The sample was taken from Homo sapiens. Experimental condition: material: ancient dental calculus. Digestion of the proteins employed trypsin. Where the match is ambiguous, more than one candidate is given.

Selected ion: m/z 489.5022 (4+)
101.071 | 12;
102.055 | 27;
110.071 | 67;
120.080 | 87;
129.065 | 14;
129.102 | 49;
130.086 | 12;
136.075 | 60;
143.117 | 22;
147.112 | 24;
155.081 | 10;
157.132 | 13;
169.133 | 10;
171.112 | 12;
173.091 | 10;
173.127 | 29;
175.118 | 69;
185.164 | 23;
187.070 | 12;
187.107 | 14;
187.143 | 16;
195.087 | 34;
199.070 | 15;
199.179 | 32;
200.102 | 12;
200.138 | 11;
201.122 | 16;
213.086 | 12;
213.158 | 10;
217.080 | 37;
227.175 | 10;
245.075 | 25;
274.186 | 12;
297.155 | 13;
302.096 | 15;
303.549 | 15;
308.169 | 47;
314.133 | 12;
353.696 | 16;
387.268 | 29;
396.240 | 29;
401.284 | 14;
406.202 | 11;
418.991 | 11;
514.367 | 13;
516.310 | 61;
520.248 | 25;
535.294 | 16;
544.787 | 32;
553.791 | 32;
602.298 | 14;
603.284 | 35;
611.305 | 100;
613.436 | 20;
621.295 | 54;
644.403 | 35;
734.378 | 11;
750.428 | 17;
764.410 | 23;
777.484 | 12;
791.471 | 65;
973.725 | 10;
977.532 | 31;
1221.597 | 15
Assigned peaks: 175.118 [y1]; 274.186 [y2]; 387.268 [y3]; 516.310 [y4]; 644.403 [y5]; 791.471 [y6]; 396.240 [y6^2]; 977.532 [y8]; 553.791 [y9^2]; 1221.597 [y10]; 611.305 [y10^2]; 171.112 [b2]; 308.169 [b3]; 520.248 [b5]; 621.295 [b6]; 734.378 [b7]; 544.787 [y9-18^2]; 602.298 [y10-18^2]; 603.284 [b6-18]; 143.117 [a2]; 185.164 [internal LV-28]; 187.070 [internal Q(deam)G]; 195.087 [internal GH]; 199.070 [internal DT-18]; 213.086 [internal PD]; 213.158 [internal LV]; 217.080 [internal DT]; 245.075 [internal N(deam)Q(deam)]; 302.096 [internal N(deam)Q(deam)G]; 314.133 [internal PDT]; 102.055 [Imm-E]; 110.071 [Imm-H]; 120.080 [Imm-F]
Potential peptides:
#1 LGHPDTLN(deam)Q(deam)GEFKELVR - near certain, 99%
Calculated mass: 1953.9796 Da; Error: +0.0 ppm; Explained intensity: 67%; Backbone bonds with an ion: 13 of 16; Precursor neutral mass: 1953.980 Da